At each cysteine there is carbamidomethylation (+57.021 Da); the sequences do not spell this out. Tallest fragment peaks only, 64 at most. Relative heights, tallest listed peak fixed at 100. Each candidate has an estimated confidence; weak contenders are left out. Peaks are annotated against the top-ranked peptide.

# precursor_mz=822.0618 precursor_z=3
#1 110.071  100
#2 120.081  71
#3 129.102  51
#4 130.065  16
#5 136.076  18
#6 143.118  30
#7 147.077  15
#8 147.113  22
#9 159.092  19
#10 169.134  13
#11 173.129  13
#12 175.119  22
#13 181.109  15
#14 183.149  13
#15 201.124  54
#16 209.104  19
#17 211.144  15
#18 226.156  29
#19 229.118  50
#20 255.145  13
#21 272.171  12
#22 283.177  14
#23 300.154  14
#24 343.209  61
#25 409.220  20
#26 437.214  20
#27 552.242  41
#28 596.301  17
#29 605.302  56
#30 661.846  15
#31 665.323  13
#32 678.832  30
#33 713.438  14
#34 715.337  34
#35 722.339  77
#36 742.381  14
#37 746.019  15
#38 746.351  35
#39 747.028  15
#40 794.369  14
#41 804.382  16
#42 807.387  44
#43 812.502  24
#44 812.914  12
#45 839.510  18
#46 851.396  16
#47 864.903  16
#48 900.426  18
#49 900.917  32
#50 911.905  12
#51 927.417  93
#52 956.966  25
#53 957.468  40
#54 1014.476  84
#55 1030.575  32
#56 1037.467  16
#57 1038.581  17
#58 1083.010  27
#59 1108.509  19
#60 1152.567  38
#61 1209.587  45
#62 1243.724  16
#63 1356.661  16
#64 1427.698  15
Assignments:
y(1) 175.119
y(2) 272.171
y(3) 343.209
y(6) 715.337
y(8) 927.417
y(10) 1152.567
y(11) 1209.587
y(11)++ 605.302
y(12) 1356.661
y(12)++ 678.832
y(13) 1427.698
y(14)++ 807.387
y(15)++ 864.903
y(16)++ 900.426
y(17)++ 956.966
y(18)++ 1014.476
y(19)++ 1083.010
y(19)+++ 722.339
y(20)+++ 746.019
b(2) 229.118
b(3) 300.154
b(4) 437.214
b(5) 552.242
b(6) 665.323
b(8) 851.396
b(9) 1037.467
b(10) 1108.509
y(2)-NH3 255.145
a(2) 201.124
a(4) 409.220
AH-CO internal 181.109
AH internal 209.104
PK internal 226.156
GPK internal 283.177
imm(H) 110.071
imm(F) 120.081
imm(W) 159.092
y(20)+++ isotope 746.351
y(17)++ isotope 957.468
Interpretation: DLAHDLADWAFGPKPDQEDAPR
Posterior probability: 90%
Molecular formula: C109H158N30O36; Calculated mass: 2463.1455 Da; Precursor error: +7.3 ppm; Intensity explained: 74%; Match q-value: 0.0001; Source protein: Uncharacterized protein (SMIM44, A0ABI0NRV5); Residues: 175-196; Protein's organism: Bos taurus; Observed mass: 2463.164 Da

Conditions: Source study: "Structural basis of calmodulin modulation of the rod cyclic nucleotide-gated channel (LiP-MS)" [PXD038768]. The origin of the sample is Bos taurus. Sample details: material: rod outer segment membranes. The protease here was trypsin. The instrument in this experiment was Orbitrap Exploris 480; ions were fragmented by HCD.